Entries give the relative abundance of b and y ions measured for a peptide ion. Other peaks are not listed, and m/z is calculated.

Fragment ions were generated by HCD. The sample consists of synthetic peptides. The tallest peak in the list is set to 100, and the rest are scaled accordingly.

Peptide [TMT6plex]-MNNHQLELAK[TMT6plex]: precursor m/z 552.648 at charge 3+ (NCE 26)
363.681 19 b_4++
376.276 25 y_1
427.711 100 b_5++
447.313 38 y_2
465.795 3 y_6++
484.253 44 b_6++
534.324 6 y_7++
548.774 59 b_7++
560.397 34 y_3
589.297 9 b_3
605.316 22 b_8++
640.835 6 b_9++
689.440 41 y_4
726.355 22 b_4
802.524 41 y_5
930.582 6 y_6

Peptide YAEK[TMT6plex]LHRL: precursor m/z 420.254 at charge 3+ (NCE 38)
132.102 2 y_1
213.135 10 y_3++
235.108 22 b_2
288.203 14 y_2
425.262 49 y_3
448.306 37 y_5++
512.827 61 y_6++
538.346 27 y_4
548.345 100 y_7++
721.408 5 b_4

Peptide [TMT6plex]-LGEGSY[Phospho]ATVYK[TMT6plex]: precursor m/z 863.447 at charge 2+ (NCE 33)
343.254 77 b_1
376.276 91 y_1
400.276 31 b_2
529.318 83 b_3
539.339 100 y_2
586.340 21 b_4
638.407 28 y_3
673.372 15 b_5
739.455 23 y_4
810.492 18 y_5
916.401 11 b_6
987.439 13 b_7
1053.522 7 y_6
1088.486 11 b_8
1140.554 9 y_7
1187.555 19 b_9
1197.575 37 y_8
1326.618 5 y_9
1350.618 16 b_10
1383.640 30 y_10

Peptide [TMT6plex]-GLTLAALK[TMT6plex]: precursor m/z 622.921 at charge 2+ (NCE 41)
287.192 63 b_1
376.276 80 y_1
400.276 56 b_2
489.360 46 y_2
501.323 86 b_3
560.397 53 y_3
631.434 53 y_4
685.445 100 b_5
744.518 23 y_5
756.482 74 b_6
845.566 25 y_6
869.566 21 b_7
958.650 5 y_7

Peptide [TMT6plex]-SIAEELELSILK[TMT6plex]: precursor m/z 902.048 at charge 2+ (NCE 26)
317.202 39 b_1
376.276 100 y_1
430.286 53 b_2
489.360 70 y_2
501.323 36 b_3
602.444 30 y_3
630.366 45 b_4
689.476 59 y_4
759.409 60 b_5
802.560 51 y_5
872.493 44 b_6

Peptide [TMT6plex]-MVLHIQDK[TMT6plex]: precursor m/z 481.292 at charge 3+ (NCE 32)
310.184 4 y_3++
355.715 67 b_4++
361.211 7 b_1
366.726 4 y_4++
376.276 33 y_1
412.257 6 b_5++
435.256 7 y_5++
460.279 26 b_2
476.286 9 b_6++
491.303 42 y_2
491.798 1 y_6++
533.799 4 b_7++
573.363 100 b_3
619.361 75 y_3
710.422 31 b_4
732.445 24 y_4
823.506 2 b_5
869.504 2 y_5